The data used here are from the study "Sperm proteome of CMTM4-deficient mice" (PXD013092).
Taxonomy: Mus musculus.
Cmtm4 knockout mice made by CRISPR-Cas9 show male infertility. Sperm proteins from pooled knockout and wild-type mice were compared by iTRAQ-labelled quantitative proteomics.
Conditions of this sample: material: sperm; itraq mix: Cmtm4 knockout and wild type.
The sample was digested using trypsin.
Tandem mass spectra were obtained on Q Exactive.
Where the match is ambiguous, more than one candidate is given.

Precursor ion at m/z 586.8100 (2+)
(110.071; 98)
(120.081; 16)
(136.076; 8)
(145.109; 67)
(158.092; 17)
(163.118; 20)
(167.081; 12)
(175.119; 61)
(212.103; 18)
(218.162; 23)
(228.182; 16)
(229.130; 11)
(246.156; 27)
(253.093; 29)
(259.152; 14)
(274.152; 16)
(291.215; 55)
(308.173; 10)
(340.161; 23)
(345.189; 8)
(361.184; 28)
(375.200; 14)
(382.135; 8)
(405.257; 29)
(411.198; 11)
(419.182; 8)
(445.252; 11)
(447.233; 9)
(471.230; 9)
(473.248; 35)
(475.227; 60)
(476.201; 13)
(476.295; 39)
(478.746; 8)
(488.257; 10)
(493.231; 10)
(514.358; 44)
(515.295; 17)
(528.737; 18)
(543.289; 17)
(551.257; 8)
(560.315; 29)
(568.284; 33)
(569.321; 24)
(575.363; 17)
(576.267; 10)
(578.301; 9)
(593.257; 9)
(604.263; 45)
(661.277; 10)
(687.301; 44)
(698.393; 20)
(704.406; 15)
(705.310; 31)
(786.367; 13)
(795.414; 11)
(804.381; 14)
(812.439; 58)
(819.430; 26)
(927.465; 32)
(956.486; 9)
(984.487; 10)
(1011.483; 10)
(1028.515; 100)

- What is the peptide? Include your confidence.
  [iTRAQ4plex]-TDNLPNQAR
Match confidence: almost certain

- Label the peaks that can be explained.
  {"145.11": "tag ion", "175.12": "y1", "475.23": "b3", "812.44": "y7", "568.28": "y5-NH3", "927.47": "b7", "361.18": "b2", "246.16": "b1", "340.16": "int(PNQ)", "218.16": "a1", "698.39": "y6", "158.09": "y1-NH3", "229.13": "y2-NH3", "411.20": "int(PNQA)", "795.41": "y7-NH3", "488.26": "y4", "578.30": "precursor-NH3++", "471.23": "y4-NH3", "447.23": "a3"}

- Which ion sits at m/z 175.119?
  Assignment for m/z 175.119: y1, i.e. the last residue (R), charge 1+.

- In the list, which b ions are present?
  b1, b2, b3 and b7.

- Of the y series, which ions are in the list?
  y1, y4, y6 and y7.